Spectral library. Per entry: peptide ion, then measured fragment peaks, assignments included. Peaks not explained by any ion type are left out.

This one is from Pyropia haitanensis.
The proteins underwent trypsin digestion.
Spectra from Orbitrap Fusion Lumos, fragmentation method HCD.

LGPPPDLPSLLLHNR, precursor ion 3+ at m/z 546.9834
> 686.390 <1000> = y12++
> 949.561 <500> = y8
> 539.306 <298> = y4
> 457.930 <295> = y12+++
> 637.868 <270> = y11++
> 426.222 <264> = y3
> 652.394 <208> = y5
> 490.282 <189> = y13+++
> 213.086 <153> = int. PD
> 1274.716 <117> = y11
> 475.283 <113> = y8++
> 852.505 <97> = y7
> 531.824 <94> = y9++
> 326.172 <88> = int. PDL
> 735.421 <85> = y13++ isotope
> 155.080 <84> = int. GP
> 310.139 <82> = int. PPD
> 1062.635 <81> = y9
> 1177.651 <80> = y10
> 520.280 <79> = int. PPPDL
> 289.162 <77> = y2
> 734.915 <69> = y13++
> 1371.794 <66> = y12
> 765.474 <58> = y6
> 171.112 <52> = b2
> 270.156 <51> = y4++
> 213.614 <47> = y3++
> 175.118 <45> = y1
> 326.696 <40> = y5++
> 677.892 <39> = y12-H2O++ isotope
> 252.135 <35> = int. GPP
> 268.165 <34> = b3
> 195.113 <34> = int. PP
> 677.391 <33> = y12-H2O++
> 931.538 <33> = y8-H2O
> 607.309 <32> = int. PPDLPS
> 763.416 <32> = y14++
> 690.386 <31> = b7
> 1044.629 <27> = y9-H2O
> 629.349 <26> = y11-NH3++
> 589.332 <26> = y10++
> 365.215 <20> = b4
> 143.117 <20> = a2
> 167.118 <19> = int. PP-CO
Confidence in the match: near certain

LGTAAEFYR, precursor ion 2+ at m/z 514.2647
> 685.336 <1000> = y5
> 756.374 <643> = y6
> 614.300 <494> = y4
> 914.442 <489> = y8
> 485.252 <287> = y3
> 175.118 <272> = y1
> 448.721 <212> = y8-H2O++
> 896.447 <197> = y8-H2O
> 171.113 <178> = b2
> 173.093 <140> = int. TA
> 155.083 <118> = int. TA-H2O
Confidence in the match: near certain

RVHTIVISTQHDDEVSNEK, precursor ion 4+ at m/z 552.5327
> 694.803 <1000> = y12++
> 751.342 <717> = y13++
> 494.285 <613> = b4
> 1072.451 <589> = y9
> 801.379 <565> = y14++ isotope
> 393.236 <531> = b3
> 247.644 <476> = b4++
> 607.367 <449> = b5
> 800.877 <443> = y14++
> 935.400 <429> = y8
> 548.284 <424> = precursor-NH3++++
> 476.274 <400> = b4-H2O
> 304.188 <395> = b5++
> 237.134 <390> = int. VH
> 187.143 <376> = int. TI-CO
> 706.434 <342> = b6
> 353.723 <318> = b6++
> 295.182 <313> = b5-H2O++
> 185.164 <292> = int. IV-CO
> 651.291 <292> = y11++
> 820.375 <268> = y7
> 548.033 <236> = precursor-H2O++++
> 238.640 <229> = b4-H2O++
> 197.121 <193> = b3++
> 536.732 <183> = y9++
> 215.138 <178> = int. TI
> 816.412 <174> = b14++
> 1388.590 <152> = y12
> 213.160 <139> = int. IV
> 688.433 <137> = b6-H2O
> 685.808 <130> = y12-H2O++
> 276.151 <122> = y2
> 592.244 <122> = y10-NH3++
> 576.304 <118> = y5
> 686.293 <115> = y12-NH3++
> 742.838 <101> = y13-NH3++
> 410.264 <99> = b7++
> 444.783 <88> = b8-H2O++
> 258.145 <75> = y2-H2O
> 460.208 <75> = y4-NH3
> 256.172 <62> = b2
Confidence in the match: near certain

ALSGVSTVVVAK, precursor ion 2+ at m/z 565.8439
> 946.560 <1000> = y10
> 157.133 <917> = a2
> 703.436 <693> = y7
> 185.128 <396> = b2
> 859.526 <256> = y9
> 244.130 <141> = int. SGV
> 387.227 <141> = int. VSTV
> 416.286 <138> = y4
> 218.149 <135> = y2
> 129.102 <128> = y1-H2O
> 802.515 <102> = y8
> 616.401 <95> = y6
> 317.217 <87> = y3
> 272.161 <87> = b3
> 147.113 <86> = y1
> 311.173 <73> = b4-H2O
> 557.322 <71> = precursor-NH3++
Confidence in the match: near certain